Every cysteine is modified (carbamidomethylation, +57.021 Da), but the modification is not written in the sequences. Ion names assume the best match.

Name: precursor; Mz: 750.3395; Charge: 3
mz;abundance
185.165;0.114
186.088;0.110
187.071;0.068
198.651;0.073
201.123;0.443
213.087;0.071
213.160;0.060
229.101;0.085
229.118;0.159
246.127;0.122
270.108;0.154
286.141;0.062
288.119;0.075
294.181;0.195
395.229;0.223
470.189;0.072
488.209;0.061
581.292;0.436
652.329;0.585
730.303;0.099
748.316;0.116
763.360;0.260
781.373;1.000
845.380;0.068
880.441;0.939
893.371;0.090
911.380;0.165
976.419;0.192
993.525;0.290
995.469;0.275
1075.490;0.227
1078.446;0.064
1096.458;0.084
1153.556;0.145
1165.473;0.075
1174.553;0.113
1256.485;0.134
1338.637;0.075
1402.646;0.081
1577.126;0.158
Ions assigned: 294.18 -> y(2) +FK | 395.23 -> y(3) +T | 581.29 -> y(5) +GE | 652.33 -> y(6) +A | 781.37 -> y(7) +E | 880.44 -> y(8) +V | 993.53 -> y(9) +L | 1153.56 -> y(10) +C | 1338.64 -> y(12) +GQ | 229.12 -> b(2) +DL | 286.14 -> b(3) +G | 748.32 -> b(7) | 911.38 -> b(8) +Y | 1096.46 -> b(10) +GQ | 1256.49 -> b(11) +C | 763.36 -> y(7)-H2O | 730.30 -> b(7)-H2O | 893.37 -> b(8)-H2O | 1078.45 -> b(10)-H2O | 201.12 -> a(2) | 185.17 -> internal-LV-CO | 186.09 -> internal-GQ | 187.07 -> internal-GE | 213.09 -> internal-PD | 213.16 -> internal-LV | 270.11 -> internal-GPD | 288.12 -> internal-GET
Leading candidate: DLGPDSYYGQCLVEAGETFK
P(correct): 0.99
Formula: C99H145N23O35S
Theoretical neutral mass: 2247.9994 Da
Matched intensity: 80%
Bond coverage: 12 of 19
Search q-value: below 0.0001
Order not fixed by the main ion series: D1-L2, P4-Y7, G9-Q10, G16-E17, F19-K20

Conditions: The sample comes from Schistosoma mansoni. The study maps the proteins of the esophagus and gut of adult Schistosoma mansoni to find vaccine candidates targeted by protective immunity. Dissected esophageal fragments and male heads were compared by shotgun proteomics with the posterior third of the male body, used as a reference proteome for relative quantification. Sample details: material: esophageal fragment; time: adult, 45 days after mouse infection. Proteolysis: trypsin.